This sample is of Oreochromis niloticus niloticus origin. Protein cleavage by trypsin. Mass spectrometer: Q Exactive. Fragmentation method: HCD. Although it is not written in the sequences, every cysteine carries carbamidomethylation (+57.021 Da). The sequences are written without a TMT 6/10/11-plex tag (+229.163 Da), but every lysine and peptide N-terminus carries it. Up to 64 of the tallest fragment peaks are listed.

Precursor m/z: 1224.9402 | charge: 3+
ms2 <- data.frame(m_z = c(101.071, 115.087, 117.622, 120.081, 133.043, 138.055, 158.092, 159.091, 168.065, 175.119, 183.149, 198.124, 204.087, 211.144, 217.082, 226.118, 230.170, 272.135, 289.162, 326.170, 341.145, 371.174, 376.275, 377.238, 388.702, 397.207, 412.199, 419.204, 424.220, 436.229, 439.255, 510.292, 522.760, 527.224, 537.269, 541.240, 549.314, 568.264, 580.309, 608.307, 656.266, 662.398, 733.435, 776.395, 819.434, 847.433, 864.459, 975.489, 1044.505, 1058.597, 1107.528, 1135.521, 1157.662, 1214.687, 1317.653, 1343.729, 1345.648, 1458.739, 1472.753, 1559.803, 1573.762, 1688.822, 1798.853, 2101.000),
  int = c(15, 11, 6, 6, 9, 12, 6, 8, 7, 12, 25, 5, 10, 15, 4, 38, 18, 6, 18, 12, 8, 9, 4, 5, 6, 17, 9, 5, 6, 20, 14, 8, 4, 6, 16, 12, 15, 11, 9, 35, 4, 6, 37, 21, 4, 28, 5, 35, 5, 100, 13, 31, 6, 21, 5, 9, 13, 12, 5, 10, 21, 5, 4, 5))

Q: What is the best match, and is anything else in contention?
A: FCAPAAQCPIIDPQWESEEGVPIDAIIFGGR - 0.99

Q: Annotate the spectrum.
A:
immonium Q 101.07
immonium F 120.08
immonium C(cam) 133.04
y(1)-NH3 158.09
immonium W 159.09
y(1) 175.12
internal PI-CO 183.15
internal PQ-CO 198.12
internal PI 211.14
internal ES 217.08
internal PQ 226.12
tag ion 230.17
y(3)-NH3 272.14
y(3) 289.16
internal IDP 326.17
internal DPQ 341.15
internal CPI 371.17
b(1) 377.24
internal PIDA 397.21
internal PQW 412.20
y(4)-NH3 419.20
y(4) 436.23
internal PIID 439.26
internal PIDAI 510.29
internal DPQW 527.22
b(2) 537.27
internal PQWE 541.24
y(5) 549.31
a(3) 580.31
b(3) 608.31
y(6) 662.40
y(7) 733.44
b(5) 776.40
a(6) 819.43
b(6) 847.43
b(7) 975.49
y(10) 1058.60
a(8) 1107.53
b(8) 1135.52
y(11) 1157.66
y(12) 1214.69
a(10) 1317.65
y(13) 1343.73
b(10) 1345.65
b(11) 1458.74
y(15) 1559.80
b(12) 1573.76

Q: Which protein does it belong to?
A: phosphoenolpyruvate carboxykinase (GTP) (pck2, A0A669B557), residues 420 to 450.